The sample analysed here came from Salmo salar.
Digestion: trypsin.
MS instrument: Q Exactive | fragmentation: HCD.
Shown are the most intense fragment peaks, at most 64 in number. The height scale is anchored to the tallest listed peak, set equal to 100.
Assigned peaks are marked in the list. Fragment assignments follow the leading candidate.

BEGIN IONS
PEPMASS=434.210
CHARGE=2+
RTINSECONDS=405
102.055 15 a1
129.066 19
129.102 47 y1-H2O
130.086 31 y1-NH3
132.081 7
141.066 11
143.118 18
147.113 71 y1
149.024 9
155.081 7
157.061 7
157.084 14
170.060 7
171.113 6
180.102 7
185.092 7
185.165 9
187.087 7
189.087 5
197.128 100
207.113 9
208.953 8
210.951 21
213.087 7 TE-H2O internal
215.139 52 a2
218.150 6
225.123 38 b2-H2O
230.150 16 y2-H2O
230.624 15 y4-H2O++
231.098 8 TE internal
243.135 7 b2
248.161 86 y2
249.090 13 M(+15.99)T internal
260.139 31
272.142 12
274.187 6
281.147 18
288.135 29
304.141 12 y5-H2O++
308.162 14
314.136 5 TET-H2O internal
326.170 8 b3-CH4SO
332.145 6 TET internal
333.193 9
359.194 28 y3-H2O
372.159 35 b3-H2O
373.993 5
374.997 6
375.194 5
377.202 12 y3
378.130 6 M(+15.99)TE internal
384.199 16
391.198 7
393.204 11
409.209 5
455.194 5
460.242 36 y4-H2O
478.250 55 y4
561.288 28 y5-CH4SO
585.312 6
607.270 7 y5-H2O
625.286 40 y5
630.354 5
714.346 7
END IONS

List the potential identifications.
ELM(+15.99)TETK
Probability correct: 99%
Not ruled out: nothing close

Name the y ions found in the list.
y1, y2, y3, y4 and y5.

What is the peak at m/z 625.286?
m/z 625.286: y5, the last 5 residues (MTETK), charge 1+.